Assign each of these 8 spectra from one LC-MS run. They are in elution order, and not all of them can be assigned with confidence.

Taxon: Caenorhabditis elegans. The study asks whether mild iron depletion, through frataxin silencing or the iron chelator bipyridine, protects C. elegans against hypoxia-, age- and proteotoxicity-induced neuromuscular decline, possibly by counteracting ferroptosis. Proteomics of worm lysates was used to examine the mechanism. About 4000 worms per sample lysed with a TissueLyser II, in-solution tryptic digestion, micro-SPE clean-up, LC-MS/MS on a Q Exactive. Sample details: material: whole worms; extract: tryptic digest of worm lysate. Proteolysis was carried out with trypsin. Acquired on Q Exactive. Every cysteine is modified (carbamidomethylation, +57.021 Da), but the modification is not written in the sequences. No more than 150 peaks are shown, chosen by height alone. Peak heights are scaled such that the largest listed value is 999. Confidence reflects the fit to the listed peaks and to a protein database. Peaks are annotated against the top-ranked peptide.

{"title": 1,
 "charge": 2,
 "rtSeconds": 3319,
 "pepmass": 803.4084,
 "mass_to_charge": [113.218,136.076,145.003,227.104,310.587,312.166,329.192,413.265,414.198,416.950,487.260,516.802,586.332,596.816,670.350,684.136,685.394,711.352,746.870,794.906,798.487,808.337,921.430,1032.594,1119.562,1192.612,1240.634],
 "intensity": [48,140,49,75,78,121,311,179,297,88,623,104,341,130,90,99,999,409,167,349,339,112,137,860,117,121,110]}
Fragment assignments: 329.19 y3, 487.26 y5, 586.33 y6, 685.39 y7, 798.49 y8, 1032.59 y10, 516.80 y10²⁺, 596.82 y11²⁺, 711.35 y13²⁺, 746.87 y14²⁺, 414.20 b4, 808.34 b7, 921.43 b8, 1119.56 b10, 312.17 y3-NH3, 794.91 p-NH3²⁺
Hits:
* LANDCPHIVVGTPGR [secure]

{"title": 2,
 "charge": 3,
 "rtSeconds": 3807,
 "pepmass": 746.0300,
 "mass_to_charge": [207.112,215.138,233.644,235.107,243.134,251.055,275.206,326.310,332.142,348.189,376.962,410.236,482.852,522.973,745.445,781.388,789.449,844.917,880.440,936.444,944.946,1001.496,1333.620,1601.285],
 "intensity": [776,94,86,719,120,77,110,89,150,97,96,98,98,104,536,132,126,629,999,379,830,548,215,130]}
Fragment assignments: 275.21 y2, 789.45 y7, 1333.62 y11, 844.92 y16²⁺, 880.44 y17²⁺, 944.95 y18²⁺, 1001.50 y19²⁺, 235.11 b2, 348.19 b3, 936.44 y18-NH3²⁺, 207.11 a2, 215.14 internal IE-CO, 243.13 internal IE
Hits:
* AYIEAGAAGVHYEDQLGSEKK [probable]

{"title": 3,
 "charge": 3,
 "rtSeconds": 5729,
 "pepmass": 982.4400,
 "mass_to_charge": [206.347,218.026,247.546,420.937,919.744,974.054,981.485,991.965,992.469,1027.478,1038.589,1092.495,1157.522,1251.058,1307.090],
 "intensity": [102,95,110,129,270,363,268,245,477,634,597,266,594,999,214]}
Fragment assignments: 991.97 y17²⁺, 1027.48 y18²⁺, 1157.52 y20²⁺, 1307.09 y23²⁺, 992.47 y17²⁺ 13C
Hits:
* GMGSLDAMEAHASSQDRYFTAESDQIK [uncertain]

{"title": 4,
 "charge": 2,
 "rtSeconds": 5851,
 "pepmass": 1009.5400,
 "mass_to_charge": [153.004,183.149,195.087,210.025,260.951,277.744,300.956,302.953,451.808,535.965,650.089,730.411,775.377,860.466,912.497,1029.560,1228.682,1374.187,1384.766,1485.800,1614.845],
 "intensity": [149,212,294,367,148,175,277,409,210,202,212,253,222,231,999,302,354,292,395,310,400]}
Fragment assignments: 730.41 y6, 1029.56 y9, 1228.68 y11, 1384.77 y13, 1485.80 y14, 912.50 y18²⁺, 195.09 b2
Hits:
* GHPIGATGVAQAVELSNQLR [probable]

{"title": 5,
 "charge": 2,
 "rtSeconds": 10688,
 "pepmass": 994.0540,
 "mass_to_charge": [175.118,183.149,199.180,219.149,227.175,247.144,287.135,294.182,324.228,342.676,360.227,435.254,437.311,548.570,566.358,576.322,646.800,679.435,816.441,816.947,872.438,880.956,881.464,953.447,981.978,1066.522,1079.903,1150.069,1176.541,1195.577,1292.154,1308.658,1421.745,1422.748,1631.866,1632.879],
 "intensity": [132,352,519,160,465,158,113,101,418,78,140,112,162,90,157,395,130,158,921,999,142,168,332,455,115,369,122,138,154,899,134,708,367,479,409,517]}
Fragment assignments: 175.12 y1, 576.32 y4, 953.45 y7, 1066.52 y8, 1195.58 y9, 1308.66 y10, 1421.75 y11, 1631.87 y13, 816.44 y13²⁺, 880.96 y14²⁺, 227.18 b2, 566.36 b5, 679.44 b6, 872.44 y14-NH3²⁺, 435.25 b4-H2O, 199.18 a2, 324.23 internal PIL, 437.31 internal PILI, 816.95 y13²⁺ 13C, 881.46 y14²⁺ 13C, 1422.75 y11 13C, 1632.88 y13 13C
Hits:
* LIEPILIELFDDKSWR [secure]

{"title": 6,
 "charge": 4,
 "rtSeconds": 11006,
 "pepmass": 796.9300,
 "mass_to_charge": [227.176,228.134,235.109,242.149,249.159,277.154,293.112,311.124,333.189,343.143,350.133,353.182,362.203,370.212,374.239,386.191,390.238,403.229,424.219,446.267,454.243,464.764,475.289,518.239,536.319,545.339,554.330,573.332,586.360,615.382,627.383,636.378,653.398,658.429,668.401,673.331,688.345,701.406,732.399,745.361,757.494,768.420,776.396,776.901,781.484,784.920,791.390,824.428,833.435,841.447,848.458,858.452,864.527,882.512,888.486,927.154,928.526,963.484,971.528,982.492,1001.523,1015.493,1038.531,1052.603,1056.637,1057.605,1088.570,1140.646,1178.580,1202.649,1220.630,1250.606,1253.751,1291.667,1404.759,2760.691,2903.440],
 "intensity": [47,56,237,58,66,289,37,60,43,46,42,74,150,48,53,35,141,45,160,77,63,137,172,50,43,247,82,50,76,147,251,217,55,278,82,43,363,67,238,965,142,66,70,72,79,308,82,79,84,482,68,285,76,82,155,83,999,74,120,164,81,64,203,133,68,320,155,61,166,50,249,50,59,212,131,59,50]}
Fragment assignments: 362.20 y4, 475.29 y5, 732.40 y7, 928.53 y9, 464.76 y9²⁺, 1220.63 y11, 1291.67 y12, 1404.76 y13, 242.15 b2, 370.21 b3, 554.33 b5, 653.40 b6, 768.42 b7, 1052.60 b10, 784.92 b14²⁺, 841.45 b15²⁺, 353.18 b3-NH3, 424.22 b4-NH3, 536.32 b5-H2O, 636.38 b6-NH3, 776.40 b14-NH3²⁺, 454.24 internal PVWA, 776.90 b14-NH3²⁺ 13C
Hits:
* QLQAIVDKGVSWENIVIAYEPVWAIGTGK [secure]

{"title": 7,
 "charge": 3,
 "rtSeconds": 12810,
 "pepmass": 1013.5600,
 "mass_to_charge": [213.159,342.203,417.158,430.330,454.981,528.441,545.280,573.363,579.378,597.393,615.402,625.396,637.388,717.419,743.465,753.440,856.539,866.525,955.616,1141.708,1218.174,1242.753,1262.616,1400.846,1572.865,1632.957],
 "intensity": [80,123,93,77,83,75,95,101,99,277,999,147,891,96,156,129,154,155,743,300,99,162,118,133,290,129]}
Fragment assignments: 573.36 y5, 743.47 y7, 856.54 y8, 955.62 y9, 1141.71 y11, 1242.75 y12, 1400.85 y14, 1572.87 y16, 213.16 b2, 625.40 b6, 753.44 b7, 866.53 b8, 597.39 a6, 342.20 internal LVE
Hits:
* VLVELAQLQDEEVGDGTTSVVIVAAELLK [probable]

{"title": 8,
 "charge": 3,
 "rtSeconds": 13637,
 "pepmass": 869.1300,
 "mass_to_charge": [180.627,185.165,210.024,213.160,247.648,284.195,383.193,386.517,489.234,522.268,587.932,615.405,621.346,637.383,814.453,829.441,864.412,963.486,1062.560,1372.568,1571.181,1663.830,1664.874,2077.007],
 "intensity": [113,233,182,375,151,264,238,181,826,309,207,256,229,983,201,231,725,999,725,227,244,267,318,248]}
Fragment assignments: 522.27 y4, 621.35 y5, 864.41 y7, 963.49 y8, 1062.56 y9, 213.16 b2, 284.20 b3, 829.44 b8, 185.17 a2, 383.19 internal PADV, 489.23 internal PYLD
Hits:
* VIAYPADVIPYLDIVVNEVFAER [probable]